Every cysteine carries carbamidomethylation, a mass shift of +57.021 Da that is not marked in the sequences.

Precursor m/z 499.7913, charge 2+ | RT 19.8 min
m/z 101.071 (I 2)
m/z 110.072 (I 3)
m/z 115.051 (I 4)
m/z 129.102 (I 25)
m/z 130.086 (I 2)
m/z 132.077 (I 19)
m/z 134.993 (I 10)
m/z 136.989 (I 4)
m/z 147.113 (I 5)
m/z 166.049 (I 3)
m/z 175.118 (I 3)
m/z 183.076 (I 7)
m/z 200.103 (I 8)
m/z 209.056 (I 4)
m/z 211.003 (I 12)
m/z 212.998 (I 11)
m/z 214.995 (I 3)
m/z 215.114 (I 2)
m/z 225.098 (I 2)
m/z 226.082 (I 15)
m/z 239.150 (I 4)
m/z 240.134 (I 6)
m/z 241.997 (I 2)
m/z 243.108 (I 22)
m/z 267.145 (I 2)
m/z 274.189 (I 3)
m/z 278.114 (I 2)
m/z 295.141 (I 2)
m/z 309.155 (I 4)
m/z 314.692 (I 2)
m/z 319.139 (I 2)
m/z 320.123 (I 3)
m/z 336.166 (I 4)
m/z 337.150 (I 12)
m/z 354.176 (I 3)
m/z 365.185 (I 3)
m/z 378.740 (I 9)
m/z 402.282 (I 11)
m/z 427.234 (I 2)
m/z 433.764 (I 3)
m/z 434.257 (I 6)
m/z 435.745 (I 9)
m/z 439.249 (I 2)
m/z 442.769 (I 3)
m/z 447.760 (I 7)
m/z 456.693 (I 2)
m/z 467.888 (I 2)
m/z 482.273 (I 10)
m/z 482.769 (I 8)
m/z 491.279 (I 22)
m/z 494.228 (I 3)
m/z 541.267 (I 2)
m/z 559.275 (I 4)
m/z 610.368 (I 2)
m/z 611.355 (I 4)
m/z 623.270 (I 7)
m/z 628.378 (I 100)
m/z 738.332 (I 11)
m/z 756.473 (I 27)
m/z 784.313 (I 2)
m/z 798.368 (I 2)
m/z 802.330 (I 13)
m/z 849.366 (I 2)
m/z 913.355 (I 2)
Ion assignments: y1 +K at 147.113, y3 +VR at 402.282, y5 +PE at 628.378, y5 2+ at 314.692, y6 +K at 756.473, y6 2+ at 378.740, y7 2+ +Q at 442.769, b2 +NQ at 243.108, y1-H2O at 129.102, y1-NH3 at 130.086, y5-H2O at 610.368, y5-NH3 at 611.355, y7-H2O 2+ at 433.764, y7-NH3 2+ at 434.257, b2-H2O at 225.098, b2-NH3 at 226.082, b3-NH3 at 354.176, a2 at 215.114, p-NH3 2+ at 491.279, internal PEVR at 482.273, Q immonium at 101.071
Peptide matches:
* NQKPEVRK [99%]
Chemical formula: C42H75N15O13 | Calculated monoisotopic mass: 997.5669 Da | Mass error: +1.2 ppm | Bond coverage: 5 of 7 | Protein: Large ribosomal subunit protein eL24 (RPL24, P83731) | Protein positions: 95-102 | Protein's organism: Homo sapiens | Neutral mass: 997.568 Da

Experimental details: Organism: Homo sapiens. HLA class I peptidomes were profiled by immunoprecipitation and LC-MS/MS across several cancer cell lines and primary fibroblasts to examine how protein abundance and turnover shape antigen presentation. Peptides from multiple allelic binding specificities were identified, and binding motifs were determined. Sample conditions: strain: HCC1937; material: cells; extract: HLA class I bound peptides (immunoprecipitation); method: Q Exactive. Peptides were fragmented with HCD.